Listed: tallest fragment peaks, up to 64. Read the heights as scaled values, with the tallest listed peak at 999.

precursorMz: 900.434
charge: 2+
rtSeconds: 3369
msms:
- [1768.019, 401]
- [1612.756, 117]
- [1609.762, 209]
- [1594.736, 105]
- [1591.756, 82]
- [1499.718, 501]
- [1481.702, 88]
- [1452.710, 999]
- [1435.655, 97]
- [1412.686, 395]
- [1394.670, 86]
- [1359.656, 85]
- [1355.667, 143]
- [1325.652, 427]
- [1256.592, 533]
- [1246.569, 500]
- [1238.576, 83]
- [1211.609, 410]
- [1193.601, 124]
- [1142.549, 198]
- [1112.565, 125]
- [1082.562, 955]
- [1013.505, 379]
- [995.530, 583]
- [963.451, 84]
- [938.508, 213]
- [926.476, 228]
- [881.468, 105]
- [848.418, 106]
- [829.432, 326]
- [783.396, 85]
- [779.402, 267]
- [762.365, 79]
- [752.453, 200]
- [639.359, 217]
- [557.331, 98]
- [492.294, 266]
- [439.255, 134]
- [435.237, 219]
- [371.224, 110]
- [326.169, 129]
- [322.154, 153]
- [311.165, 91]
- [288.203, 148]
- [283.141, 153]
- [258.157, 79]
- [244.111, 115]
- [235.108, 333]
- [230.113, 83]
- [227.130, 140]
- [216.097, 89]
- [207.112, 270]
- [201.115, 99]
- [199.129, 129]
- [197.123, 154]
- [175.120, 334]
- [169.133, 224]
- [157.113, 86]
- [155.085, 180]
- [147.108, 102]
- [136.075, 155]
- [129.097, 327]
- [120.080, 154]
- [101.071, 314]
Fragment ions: y1 at 175.120; y2 at 288.203; y4 at 492.294; y5 at 639.359; y6 at 752.453; y8 at 938.508; y9 at 995.530; y10 at 1082.562; y11 at 1211.609; y12 at 1325.652; y13 at 1412.686; y14 at 1499.718; y11-H2O at 1193.601; y13-H2O at 1394.670; y14-H2O at 1481.702; y15-H2O at 1609.762; b3-H2O at 283.141; immonium Q at 101.071; immonium F at 120.080
Best match: ATQSSNESGGELFGFLR (prob. 99%)
Calculated monoisotopic mass: 1798.8486 Da; Intensity explained: 40%; Backbone bonds with an ion: 12 of 16; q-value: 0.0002

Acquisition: The peptides come from proteins digested with trypsin.